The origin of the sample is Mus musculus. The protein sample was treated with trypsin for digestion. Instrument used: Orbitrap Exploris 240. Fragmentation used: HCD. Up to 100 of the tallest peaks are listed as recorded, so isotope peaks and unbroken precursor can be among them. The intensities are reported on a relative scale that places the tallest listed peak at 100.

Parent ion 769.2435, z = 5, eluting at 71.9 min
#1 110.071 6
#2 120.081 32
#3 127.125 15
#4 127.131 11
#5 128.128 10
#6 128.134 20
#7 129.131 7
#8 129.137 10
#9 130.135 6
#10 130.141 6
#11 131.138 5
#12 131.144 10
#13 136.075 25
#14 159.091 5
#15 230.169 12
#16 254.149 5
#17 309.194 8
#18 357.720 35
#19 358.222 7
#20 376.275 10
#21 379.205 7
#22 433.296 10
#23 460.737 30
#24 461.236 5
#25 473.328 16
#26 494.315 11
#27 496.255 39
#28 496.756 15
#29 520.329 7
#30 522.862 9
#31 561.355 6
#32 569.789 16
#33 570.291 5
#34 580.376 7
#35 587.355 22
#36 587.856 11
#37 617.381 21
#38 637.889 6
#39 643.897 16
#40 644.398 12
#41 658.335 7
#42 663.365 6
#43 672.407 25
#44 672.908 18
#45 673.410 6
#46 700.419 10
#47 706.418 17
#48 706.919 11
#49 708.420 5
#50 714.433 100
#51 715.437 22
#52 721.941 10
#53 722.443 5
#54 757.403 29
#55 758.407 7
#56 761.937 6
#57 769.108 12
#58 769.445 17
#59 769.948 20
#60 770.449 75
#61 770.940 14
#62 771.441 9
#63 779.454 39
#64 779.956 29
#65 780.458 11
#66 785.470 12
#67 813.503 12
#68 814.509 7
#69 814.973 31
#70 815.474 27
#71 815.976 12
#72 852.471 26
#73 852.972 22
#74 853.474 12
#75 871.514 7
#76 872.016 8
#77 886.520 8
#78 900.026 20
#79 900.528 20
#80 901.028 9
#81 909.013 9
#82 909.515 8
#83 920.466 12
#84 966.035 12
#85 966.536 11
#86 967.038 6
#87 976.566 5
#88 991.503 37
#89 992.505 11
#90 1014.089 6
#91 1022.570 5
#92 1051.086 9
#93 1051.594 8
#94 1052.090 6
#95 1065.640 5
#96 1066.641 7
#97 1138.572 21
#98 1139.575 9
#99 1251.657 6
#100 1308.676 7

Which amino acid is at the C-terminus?
K = lysine.

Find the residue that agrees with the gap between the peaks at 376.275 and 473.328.
Between the peaks lies a gap of 97.053, matching proline (P), for which the residue mass is 97.053.

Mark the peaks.
imm(H) (110.07) | reporter (127.13) | reporter (127.13) | reporter (128.13) | reporter (128.13) | reporter (129.13) | reporter (129.14) | reporter (130.14) | reporter (130.14) | reporter (131.14) | reporter (131.14) | imm(Y) (136.08) | imm(W) (159.09) | cleaved tag (230.17) | y1 (376.28) | y2 (473.33) | b5++ (494.32) | y5++ (522.86) | y6++ (580.38) | b6++ (587.36) | b6++ isotope (587.86) | y7++ (637.89) | b7++ (643.90) | b7++ isotope (644.40) | b8++ (672.41) | b8++ isotope (672.91) | b8++ 2nd isotope (673.41) | y8++ (706.42) | y8++ isotope (706.92) | b9++ (721.94) | b9++ isotope (722.44) | y9-H2O++ (761.94) | y9++ (770.94) | y9++ isotope (771.44) | b10++ (779.45) | b10++ isotope (779.96) | b10++ 2nd isotope (780.46) | b11++ (814.97) | b11++ isotope (815.47) | b11++ 2nd isotope (815.98) | y10++ (852.47) | y10++ isotope (852.97) | y10++ 2nd isotope (853.47) | b12++ (871.51) | b12++ isotope (872.02) | b13++ (900.03) | b13++ isotope (900.53) | b13++ 2nd isotope (901.03) | y11++ (909.01) | y11++ isotope (909.52) | y12++ (966.04) | y12++ isotope (966.54) | y12++ 2nd isotope (967.04) | y13++ (1022.57) | y14++ (1051.09) | y14++ isotope (1051.59) | y14++ 2nd isotope (1052.09)

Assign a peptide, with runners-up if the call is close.
[+229.1629]-K[+229.1629]GTELWLGVDALGLNIYEHDDK[+229.1629]LTPK[+229.1629] [almost certain]
Probable second peptide in the scan: [+229.1629]-ENNAVYAFLGLTAPPGSK[+229.1629] [z=3] - y3 (520.33) | y4 (617.38) | b4 (658.34) | y5 (714.43) | b5 (757.40) | y6 (785.47) | y7 (886.52) | b6 (920.47) | b7 (991.50) | b8 (1138.57) | b9 (1251.66) | b10 (1308.68)